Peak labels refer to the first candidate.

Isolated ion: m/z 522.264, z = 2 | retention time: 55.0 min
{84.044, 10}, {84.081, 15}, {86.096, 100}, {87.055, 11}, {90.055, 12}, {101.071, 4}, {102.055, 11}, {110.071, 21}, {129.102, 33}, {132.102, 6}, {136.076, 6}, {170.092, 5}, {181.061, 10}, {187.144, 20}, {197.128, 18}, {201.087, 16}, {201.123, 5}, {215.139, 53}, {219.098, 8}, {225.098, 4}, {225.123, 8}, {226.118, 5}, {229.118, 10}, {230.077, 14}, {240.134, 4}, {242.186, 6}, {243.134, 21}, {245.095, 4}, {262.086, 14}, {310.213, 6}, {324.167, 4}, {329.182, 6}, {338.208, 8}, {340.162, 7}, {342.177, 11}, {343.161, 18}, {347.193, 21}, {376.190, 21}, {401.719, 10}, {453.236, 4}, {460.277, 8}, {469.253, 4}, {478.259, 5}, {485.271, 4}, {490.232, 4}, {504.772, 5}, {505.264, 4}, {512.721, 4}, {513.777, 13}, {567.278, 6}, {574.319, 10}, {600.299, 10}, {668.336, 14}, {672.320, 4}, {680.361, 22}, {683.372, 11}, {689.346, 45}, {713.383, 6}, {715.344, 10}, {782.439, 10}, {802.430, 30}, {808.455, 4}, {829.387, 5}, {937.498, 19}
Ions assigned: 84.044 [Q-NH3 immonium], 86.096 [L/I immonium], 87.055 [N immonium], 101.071 [Q immonium], 132.102 [y1], 187.144 [a2], 197.128 [b2-H2O], 215.139 [b2], 329.182 [b3], 340.162 [internal NPQ], 376.190 [y3], 490.232 [y4], 668.336 [b6], 715.344 [y6], 829.387 [y7]
ID: TLNPQNPM(+15.99)I (confidence 99%)
Bond coverage: 5 of 8
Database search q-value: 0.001
Stretches of unproven order: T1-L2, P4-Q5, P7-M8
Likely co-fragmented peptide: ELIDNLKEA, charge 2, m/z 522.78; its peaks: 90.055 [y1], 219.098 [y2], 243.134 [b2], 347.193 [y3], 460.277 [y4], 574.319 [y5], 689.346 [y6], 802.430 [y7]

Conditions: This one is from Homo sapiens. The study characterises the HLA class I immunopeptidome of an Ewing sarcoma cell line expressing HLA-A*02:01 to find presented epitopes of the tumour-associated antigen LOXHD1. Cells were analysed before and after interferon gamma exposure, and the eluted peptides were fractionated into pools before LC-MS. Experimental condition: run type: fraction series; strain: SK-N-MC expressing HLA-A*02:01; material: cells; health: Ewing sarcoma; treatment: interferon gamma; dose: 100 IU/mL; time: 24 h; extract: HLA class I peptides (bb7.2 immunoprecipitation); fraction: 7. Prep note: protease digestion skipped. The spectra come from Orbitrap Fusion, and fragmentation was by HCD.